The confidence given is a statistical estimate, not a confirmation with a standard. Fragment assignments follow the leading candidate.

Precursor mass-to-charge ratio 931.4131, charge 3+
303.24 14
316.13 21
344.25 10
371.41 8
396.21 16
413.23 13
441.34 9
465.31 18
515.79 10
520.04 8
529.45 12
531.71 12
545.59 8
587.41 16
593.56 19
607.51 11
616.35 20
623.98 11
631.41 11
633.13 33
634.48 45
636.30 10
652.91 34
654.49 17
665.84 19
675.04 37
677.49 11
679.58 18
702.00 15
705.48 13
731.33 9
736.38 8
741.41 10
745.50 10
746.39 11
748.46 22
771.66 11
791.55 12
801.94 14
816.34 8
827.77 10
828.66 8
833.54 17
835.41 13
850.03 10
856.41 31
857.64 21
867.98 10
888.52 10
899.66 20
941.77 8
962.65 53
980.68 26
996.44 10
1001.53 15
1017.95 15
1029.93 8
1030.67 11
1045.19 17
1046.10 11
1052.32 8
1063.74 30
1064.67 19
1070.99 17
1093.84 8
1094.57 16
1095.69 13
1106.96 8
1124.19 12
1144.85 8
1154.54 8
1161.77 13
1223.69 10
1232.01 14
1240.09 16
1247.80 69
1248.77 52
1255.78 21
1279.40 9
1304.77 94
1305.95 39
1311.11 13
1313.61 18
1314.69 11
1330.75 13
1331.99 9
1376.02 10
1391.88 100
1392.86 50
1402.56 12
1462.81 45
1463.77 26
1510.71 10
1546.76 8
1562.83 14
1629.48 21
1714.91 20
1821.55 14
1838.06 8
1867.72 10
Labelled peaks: 303.24 is y2 +QR | 833.54 is y7 | 962.65 is y8 +E | 1063.74 is y9 +T | 1247.80 is y11 +PS | 1304.77 is y12 +G | 652.91 is y12^2+ | 1391.88 is y13 +S | 1462.81 is y14 +A | 850.03 is y16^2+ +HV | 899.66 is y17^2+ +V | 654.49 is b5 | 1094.57 is b9 | 1330.75 is b11 +HV | 980.68 is b18^2+ | 1045.19 is b19^2+ +E | 1124.19 is b21^2+ +AS | 529.45 is y4-NH3 | 413.23 is b3-NH3 | 616.35 is b10^2+ or y5-NH3 | 1064.67 is y9 iso1 | 1095.69 is b9 iso1 | 1248.77 is y11 iso1 | 1305.95 is y12 iso1 | 1392.86 is y13 iso1 | 1463.77 is y14 iso1
Candidate peptides: {"WENSHPDEVHVASGPSTEEASGWQR": 0.99}
Elemental formula: C119H170N36O43
Matched intensity: 45%
Bonds covered: 13 of 24
Observed mass: 2791.217 Da
Residues the ladder does not order: W1-H5, P6-E8, H10-V11, P15-S16, A20-S21, G22-W23, Q24-R25

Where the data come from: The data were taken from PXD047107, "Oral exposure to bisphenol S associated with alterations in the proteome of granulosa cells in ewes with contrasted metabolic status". Derived from Ovis aries. Experimental condition: strain: Ile-de-France; material: granulosa cells from preovulatory follicles; fraction: gel band 4. Digest: trypsin. Analysis was carried out on LTQ Orbitrap Velos. The fragment scans are low resolution (about ±0.5 m/z).